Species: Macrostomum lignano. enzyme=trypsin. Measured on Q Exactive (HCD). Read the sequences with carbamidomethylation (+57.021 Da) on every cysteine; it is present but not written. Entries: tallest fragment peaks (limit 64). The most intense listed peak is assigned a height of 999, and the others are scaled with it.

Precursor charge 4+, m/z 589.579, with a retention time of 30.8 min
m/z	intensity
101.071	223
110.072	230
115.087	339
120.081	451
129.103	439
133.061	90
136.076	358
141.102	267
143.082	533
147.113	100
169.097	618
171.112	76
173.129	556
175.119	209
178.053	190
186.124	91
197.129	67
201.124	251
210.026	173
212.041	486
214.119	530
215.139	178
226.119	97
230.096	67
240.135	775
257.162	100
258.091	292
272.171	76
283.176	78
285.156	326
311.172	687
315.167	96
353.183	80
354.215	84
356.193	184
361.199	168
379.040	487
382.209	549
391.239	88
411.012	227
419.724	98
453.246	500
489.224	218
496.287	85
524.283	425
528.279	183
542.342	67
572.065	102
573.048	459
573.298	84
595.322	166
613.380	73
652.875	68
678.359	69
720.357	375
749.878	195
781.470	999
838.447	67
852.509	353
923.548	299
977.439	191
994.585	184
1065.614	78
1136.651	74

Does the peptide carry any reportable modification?
Modifications to report: none.

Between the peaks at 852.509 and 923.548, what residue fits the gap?
Delta = 71.039; match: alanine (A) (residue mass 71.037).

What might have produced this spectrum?
AAAATAAPAAAAAAPAAAAAAPAAAAKPR [firm]

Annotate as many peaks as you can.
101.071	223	?
110.072	230	?
115.087	339	a2
120.081	451	?
129.103	439	?
133.061	90	?
136.076	358	?
141.102	267	?
143.082	533	b2
147.113	100	?
169.097	618	?
171.112	76	?
173.129	556	?
175.119	209	y1
178.053	190	?
186.124	91	a3
197.129	67	?
201.124	251	?
210.026	173	?
212.041	486	?
214.119	530	b3
215.139	178	?
226.119	97	?
230.096	67	?
240.135	775	AAP internal
257.162	100	a4
258.091	292	?
272.171	76	y2
283.176	78	?
285.156	326	b4
311.172	687	AAPA internal
315.167	96	AAAT internal
353.183	80	?
354.215	84	?
356.193	184	?
361.199	168	?
379.040	487	?
382.209	549	PAAAA internal
391.239	88	y8(2+)
411.012	227	?
419.724	98	?
453.246	500	PAAAAA internal
489.224	218	?
496.287	85	?
524.283	425	?
528.279	183	b7
542.342	67	y5
572.065	102	?
573.048	459	?
573.298	84	?
595.322	166	?
613.380	73	y6
652.875	68	y15(2+)
678.359	69	b9-18
720.357	375	?
749.878	195	?
781.470	999	y8
838.447	67	b11
852.509	353	y9
923.548	299	y10
977.439	191	?
994.585	184	y11
1065.614	78	y12
1136.651	74	y13